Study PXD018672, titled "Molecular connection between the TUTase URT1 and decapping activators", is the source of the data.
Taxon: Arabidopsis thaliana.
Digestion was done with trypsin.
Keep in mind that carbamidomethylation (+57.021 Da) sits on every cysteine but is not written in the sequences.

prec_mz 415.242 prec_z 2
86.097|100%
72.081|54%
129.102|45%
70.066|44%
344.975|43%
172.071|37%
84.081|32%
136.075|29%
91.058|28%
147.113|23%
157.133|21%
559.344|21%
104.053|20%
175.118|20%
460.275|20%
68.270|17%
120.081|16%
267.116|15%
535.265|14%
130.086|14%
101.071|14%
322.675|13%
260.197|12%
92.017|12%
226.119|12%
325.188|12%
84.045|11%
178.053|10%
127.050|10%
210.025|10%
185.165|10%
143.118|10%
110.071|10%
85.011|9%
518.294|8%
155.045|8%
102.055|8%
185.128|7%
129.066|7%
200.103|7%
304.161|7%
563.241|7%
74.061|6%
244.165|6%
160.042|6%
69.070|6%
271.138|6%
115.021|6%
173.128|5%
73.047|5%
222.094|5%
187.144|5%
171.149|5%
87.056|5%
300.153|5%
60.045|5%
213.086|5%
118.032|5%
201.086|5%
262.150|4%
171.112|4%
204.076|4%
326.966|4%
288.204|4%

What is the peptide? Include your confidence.
GNVVAELK, 0.98

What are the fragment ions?
147.11 -> y1 +K; 260.20 -> y2 +L; 460.28 -> y4 +AE; 559.34 -> y5 +V; 172.07 -> b2 +GN; 271.14 -> b3 +V; 129.10 -> y1-H2O; 130.09 -> y1-NH3; 155.05 -> b2-NH3; 300.15 -> internal-VAE; 72.08 -> Imm-V; 84.05 -> Imm-E-H2O; 84.08 -> Imm-K-NH3; 86.10 -> Imm-L/I; 87.06 -> Imm-N; 102.06 -> Imm-E

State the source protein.
Asparagine--tRNA ligase, cytoplasmic 1 (SYNC1, Q9SW96), residues 248 to 255 (shared; other genes: 2).